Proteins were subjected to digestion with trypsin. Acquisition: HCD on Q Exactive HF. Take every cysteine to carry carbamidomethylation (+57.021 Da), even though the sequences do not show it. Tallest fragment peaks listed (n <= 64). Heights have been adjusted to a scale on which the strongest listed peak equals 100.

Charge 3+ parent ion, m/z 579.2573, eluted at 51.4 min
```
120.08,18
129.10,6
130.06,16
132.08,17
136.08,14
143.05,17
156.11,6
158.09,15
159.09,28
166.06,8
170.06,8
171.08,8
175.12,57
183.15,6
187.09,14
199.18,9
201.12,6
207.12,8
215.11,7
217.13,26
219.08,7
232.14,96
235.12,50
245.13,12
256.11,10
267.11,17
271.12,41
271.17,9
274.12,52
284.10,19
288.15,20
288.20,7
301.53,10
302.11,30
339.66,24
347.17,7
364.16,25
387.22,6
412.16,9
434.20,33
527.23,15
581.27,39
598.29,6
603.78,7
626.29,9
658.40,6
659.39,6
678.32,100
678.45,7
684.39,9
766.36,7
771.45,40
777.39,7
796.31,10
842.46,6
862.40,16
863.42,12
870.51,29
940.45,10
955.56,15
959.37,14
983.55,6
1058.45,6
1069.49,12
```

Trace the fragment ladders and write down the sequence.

The precursor is at m/z 579.2573, its charge is 3+, and its neutral mass is 1734.750 Da.

With water plus a proton (19.018) as the starting point, the y ladder from the C-terminus reads:
y1 175.12: +156.10 = R
y2 232.14: +57.02 = G
y3 347.17: +115.03 = D
y4 434.20: +87.03 = S
y5 581.27: +147.07 = F
y6 678.32: +97.05 = P
y7 777.39: +99.07 = V
y8 940.45: +163.06 = Y
y9 1069.49: +129.04 = E
Final y -> MH+: 666.27 = an unresolved gap

Here is the b series, read from the N-terminus and starting from a proton (1.007):
b2 302.11: +301.10 = tentatively D + W, order unknown
b ion 796.31: +494.20 = an unresolved gap
b ion 959.37: +163.06 = Y
b ion 1058.45: +99.08 = V

Between the cleavages of b 302.11 and y 1069.49, by the precursor mass: 365.16 = an unresolved gap

The steps fix [301.10 Da][365.16 Da]EYVPFSDGR, where a mass stands for residues that they leave open.

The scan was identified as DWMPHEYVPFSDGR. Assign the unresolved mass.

301.10: DW, 301.106 by calculation
365.16: MPH, 365.152 by calculation
Peptide mass: 1734.746 Da (calculated).

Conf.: confident, 99%
Marked peaks: 175.12 y1, 232.14 y2, 347.17 y3, 434.20 y4, 581.27 y5, 678.32 y6, 339.66 y6++, 777.39 y7, 940.45 y8, 1069.49 y9, 603.78 y10++, 302.11 b2, 796.31 b6, 959.37 b7, 1058.45 b8, 158.09 y1-NH3, 215.11 y2-NH3, 284.10 b2-H2O, 274.12 a2, 207.12 int PH-CO, 217.13 int PF-CO, 235.12 int PH, 245.13 int PF, 267.11 int HE, 364.16 int PHE, 527.23 int PHEY, 626.29 int PHEYV, 120.08 immonium F, 136.08 immonium Y, 159.09 immonium W